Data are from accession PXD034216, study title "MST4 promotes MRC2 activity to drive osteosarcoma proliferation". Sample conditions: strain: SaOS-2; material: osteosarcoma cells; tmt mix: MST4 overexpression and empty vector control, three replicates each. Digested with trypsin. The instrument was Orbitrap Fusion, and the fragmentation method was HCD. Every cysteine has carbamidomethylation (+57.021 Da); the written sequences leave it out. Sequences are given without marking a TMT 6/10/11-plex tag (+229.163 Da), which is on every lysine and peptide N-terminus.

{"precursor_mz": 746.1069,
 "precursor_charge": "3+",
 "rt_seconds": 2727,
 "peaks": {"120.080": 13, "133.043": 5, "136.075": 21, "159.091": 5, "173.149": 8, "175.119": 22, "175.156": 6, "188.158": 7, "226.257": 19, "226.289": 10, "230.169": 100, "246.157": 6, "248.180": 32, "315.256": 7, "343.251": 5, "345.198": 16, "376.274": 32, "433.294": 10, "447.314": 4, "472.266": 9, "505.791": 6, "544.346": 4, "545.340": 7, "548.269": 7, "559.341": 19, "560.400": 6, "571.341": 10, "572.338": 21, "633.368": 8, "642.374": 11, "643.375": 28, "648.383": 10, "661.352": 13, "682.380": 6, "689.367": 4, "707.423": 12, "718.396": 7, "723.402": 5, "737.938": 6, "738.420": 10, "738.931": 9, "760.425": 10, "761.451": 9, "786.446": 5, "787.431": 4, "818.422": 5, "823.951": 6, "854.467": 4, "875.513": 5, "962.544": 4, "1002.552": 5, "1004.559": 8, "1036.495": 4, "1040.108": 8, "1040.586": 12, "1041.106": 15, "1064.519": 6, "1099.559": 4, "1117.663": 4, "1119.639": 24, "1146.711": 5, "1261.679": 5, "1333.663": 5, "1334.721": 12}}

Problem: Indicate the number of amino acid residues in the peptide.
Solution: The peptide is 14 residues long.

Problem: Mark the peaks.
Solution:
376.27	y1
433.29	y2
648.38	y4
875.51	y6
1119.64	y8
548.27	b3
661.35	b4
760.43	b5
1117.66	b6
559.34	b6++
738.42	b9++
1004.56	y7-H2O
786.45	b10-NH3++
120.08	immonium F
133.04	immonium C(cam)
230.17	intact tag

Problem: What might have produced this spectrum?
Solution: GCTIVKPFNLSQGK
Confidence: secure

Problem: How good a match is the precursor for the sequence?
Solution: Calc. m/z 746.1079, error -1.3 ppm.

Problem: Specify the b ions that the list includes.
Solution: b3, b4, b5, b6 and b9.

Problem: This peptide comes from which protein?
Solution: Targeting protein for Xklp2 (TPX2, Q9ULW0), residues 300 to 313.

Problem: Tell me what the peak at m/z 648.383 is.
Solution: m/z 648.383, ion y4, the last 4 residues (SQGK), charge 1+.